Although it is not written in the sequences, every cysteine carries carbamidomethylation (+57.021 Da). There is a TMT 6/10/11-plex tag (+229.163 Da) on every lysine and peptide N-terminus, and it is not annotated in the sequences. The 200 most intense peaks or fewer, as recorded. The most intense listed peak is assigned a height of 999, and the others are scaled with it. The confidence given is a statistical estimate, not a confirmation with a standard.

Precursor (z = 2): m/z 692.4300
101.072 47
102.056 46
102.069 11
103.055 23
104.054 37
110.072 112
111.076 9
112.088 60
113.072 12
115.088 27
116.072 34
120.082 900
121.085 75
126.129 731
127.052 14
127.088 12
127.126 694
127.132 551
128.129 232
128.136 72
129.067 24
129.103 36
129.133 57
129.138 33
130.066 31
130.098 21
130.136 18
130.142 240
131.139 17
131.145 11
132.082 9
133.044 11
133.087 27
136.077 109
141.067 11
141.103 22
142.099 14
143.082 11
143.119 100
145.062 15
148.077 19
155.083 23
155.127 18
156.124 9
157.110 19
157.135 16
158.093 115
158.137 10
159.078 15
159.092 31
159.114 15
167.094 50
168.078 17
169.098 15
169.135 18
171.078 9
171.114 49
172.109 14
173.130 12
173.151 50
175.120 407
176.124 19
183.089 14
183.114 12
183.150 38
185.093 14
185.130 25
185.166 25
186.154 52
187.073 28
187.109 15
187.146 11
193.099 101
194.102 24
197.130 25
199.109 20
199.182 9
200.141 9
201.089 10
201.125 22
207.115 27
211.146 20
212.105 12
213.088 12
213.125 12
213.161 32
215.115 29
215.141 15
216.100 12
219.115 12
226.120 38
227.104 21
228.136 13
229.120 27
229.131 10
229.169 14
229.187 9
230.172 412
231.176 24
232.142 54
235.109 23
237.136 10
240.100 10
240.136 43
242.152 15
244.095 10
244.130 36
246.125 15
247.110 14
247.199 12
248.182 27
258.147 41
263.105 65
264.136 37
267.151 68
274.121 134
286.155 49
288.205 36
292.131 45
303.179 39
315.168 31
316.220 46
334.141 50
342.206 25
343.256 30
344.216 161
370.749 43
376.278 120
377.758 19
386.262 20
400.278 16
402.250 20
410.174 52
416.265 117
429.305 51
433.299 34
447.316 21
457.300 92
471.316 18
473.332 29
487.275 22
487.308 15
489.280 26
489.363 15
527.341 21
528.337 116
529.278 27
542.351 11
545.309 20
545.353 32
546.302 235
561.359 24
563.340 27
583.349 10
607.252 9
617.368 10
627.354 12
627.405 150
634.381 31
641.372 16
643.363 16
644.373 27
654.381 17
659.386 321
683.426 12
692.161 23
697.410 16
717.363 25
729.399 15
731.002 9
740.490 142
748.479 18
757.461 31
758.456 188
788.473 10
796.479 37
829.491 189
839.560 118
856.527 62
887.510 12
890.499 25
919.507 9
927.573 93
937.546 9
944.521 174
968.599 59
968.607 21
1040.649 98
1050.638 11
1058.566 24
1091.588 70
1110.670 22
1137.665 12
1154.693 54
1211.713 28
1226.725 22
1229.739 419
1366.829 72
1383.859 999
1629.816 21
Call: NLAVLVEAAVR
Posterior probability: 0.99
Lower-ranked matches: n/a
Modified residues: only the fixed ones; Calculated monoisotopic mass: 1382.8448 Da; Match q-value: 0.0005; Species: Cupriavidus necator; Stretches of unproven order: none
Peak labels:
  102.056 immonium E
  112.088 immonium R-NH3
  126.129 tag reporter
  127.126 tag reporter
  127.132 tag reporter
  128.129 tag reporter
  128.136 tag reporter
  129.133 tag reporter
  129.138 tag reporter
  130.136 tag reporter
  130.142 tag reporter
  131.139 tag reporter
  131.145 tag reporter
  157.110 y1-H2O
  158.093 y1-NH3
  175.120 y1
  176.124 y1 13C
  230.172 whole tag
  231.176 whole tag 13C
  242.152 AAV internal
  316.220 a1
  342.206 LVE internal
  344.216 b1
  416.265 y4
  429.305 a2
  457.300 b2
  528.337 b3
  545.309 y5
  627.354 y6-NH3
  627.405 b4
  644.373 y6
  683.426 precursor-H2O 2+
  740.490 b5
  757.461 y7
  839.560 b6
  856.527 y8
  927.573 y9
  968.599 b7
  1040.649 y10
  1110.670 b9
  1383.859 precursor

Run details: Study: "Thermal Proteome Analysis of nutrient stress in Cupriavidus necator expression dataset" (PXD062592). The specimen is from Cupriavidus necator H16. Digestion: trypsin. Instrument | Q Exactive. The software merged each recognised isotope cluster into one peak at charge 1.